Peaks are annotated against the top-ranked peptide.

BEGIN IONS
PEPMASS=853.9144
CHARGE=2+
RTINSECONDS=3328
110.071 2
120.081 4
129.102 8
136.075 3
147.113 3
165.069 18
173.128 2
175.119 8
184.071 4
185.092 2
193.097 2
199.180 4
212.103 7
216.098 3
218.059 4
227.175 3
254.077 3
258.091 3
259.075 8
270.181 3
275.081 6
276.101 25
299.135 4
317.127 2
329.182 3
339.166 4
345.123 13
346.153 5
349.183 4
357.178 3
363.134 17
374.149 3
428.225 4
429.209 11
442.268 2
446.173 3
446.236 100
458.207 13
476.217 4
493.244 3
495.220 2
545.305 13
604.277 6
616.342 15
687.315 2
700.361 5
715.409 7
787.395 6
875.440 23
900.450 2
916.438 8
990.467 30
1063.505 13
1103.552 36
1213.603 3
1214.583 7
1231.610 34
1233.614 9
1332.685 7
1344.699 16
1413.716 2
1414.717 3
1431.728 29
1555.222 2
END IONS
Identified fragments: 175.119 y1, 185.092 PS internal, 212.103 b2-CH4SO, 216.098 QS internal, 258.091 b2-H2O, 259.075 b2-NH3, 270.181 VAV internal, 276.101 b2, 299.135 b3-CH4SO, 329.182 QSL internal, 345.123 b3-H2O, 349.183 y3, 357.178 QLD internal, 363.134 b3, 428.225 y4-H2O, 429.209 y4-NH3, 442.268 SLQL internal, 446.173 DC[Carbamidomethyl]VA internal, 446.236 y4, 458.207 b4-H2O, 476.217 b4, 545.305 y5, 604.277 b5, 616.342 y6, 715.409 y7, 875.440 y8, 990.467 y9, 1103.552 y10, 1213.603 y11-H2O, 1214.583 y11-NH3, 1231.610 y11, 1344.699 y12, 1413.716 y13-H2O, 1414.717 y13-H2O isotope, 1431.728 y13
Best candidate: M[Oxidation]QSLQLDC[Carbamidomethyl]VAVPSSR (very high)
Calculated monoisotopic mass: 1705.8127 Da | Mass error: +0.9 ppm | Intensity explained: 77% | Precursor neutral mass: 1705.814 Da

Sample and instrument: The sample was taken from Homo sapiens. Sample conditions: clinical group: histologically normal; time: adult; material: natural killer cells; extract: SDS-PAGE gel protein fractionation; method: gel fractionation, LTQ Orbitrap Elite; fraction: 10. enzyme=trypsin. Ions fragmented via HCD.